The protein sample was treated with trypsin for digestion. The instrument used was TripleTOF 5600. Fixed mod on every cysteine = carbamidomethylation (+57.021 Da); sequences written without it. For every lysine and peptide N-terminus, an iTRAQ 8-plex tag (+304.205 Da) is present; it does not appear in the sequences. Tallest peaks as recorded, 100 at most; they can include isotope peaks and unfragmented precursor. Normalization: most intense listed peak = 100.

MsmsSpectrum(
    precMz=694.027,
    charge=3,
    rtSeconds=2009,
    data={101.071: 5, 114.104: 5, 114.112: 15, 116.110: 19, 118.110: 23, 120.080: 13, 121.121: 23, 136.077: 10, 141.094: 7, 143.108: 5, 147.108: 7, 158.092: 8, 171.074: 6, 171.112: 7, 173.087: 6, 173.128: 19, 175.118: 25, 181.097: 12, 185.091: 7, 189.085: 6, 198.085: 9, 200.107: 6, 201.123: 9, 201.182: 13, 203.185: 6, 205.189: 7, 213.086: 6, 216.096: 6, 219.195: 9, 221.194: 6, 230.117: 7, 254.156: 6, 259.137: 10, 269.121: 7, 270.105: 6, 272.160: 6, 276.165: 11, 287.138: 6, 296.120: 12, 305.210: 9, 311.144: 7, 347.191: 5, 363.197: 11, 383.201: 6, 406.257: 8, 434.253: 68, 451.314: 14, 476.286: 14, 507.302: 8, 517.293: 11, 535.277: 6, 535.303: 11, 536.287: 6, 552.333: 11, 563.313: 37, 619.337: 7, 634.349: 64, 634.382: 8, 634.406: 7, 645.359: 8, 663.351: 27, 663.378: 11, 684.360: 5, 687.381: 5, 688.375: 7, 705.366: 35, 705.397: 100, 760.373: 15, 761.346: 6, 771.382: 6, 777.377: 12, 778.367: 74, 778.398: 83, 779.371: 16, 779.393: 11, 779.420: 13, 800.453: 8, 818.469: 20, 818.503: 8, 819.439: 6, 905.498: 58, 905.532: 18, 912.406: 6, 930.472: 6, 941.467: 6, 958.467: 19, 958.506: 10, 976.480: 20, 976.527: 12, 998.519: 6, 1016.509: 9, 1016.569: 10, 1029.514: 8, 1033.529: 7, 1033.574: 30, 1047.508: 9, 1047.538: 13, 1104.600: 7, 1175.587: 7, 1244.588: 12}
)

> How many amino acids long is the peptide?
Its length is 17 residues.

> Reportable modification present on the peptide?
The answer is no.

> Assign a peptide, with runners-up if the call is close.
{"ETQDPTAQSLAASLSTR": "very high"}

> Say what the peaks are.
* 705.40 = y7
* 778.40 = b4
* 434.25 = b1
* 634.35 = y6
* 905.50 = y9
* 563.31 = y5
* 1033.57 = y10
* 663.35 = b3
* 175.12 = y1
* 118.11 = tag reporter
* 121.12 = tag reporter
* 818.47 = y8
* 976.48 = b6
* 116.11 = tag reporter
* 958.47 = b6-H2O
* 173.13 = internal-SL-CO
* 114.11 = tag reporter
* 760.37 = b4-H2O
* 476.29 = y4
* 1047.54 = b7
* 1244.59 = b9-H2O
* 517.29 = y10++
* 535.30 = b2
* 363.20 = y3
* 276.17 = y2
* 259.14 = y2-NH3
* 305.21 = cleaved tag
* 198.09 = internal-QS-H2O
* 201.12 = internal-SL
* 406.26 = a1
* 1029.51 = b7-H2O
* 645.36 = b3-H2O
* 507.30 = a2
* 158.09 = y1-NH3
* 800.45 = y8-H2O
* 185.09 = internal-DP-CO
* 1104.60 = y11
* 1175.59 = b8
* 688.38 = y7-NH3
* 189.09 = internal-ST
* 272.16 = internal-SLA
* 213.09 = internal-DP
* 216.10 = internal-QS
* 761.35 = b4-NH3
* 114.10 = tag reporter
* 687.38 = y7-H2O
* 101.07 = immonium Q

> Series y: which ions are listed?
y1, y2, y3, y4, y5, y6, y7, y8, y9, y10 and y11.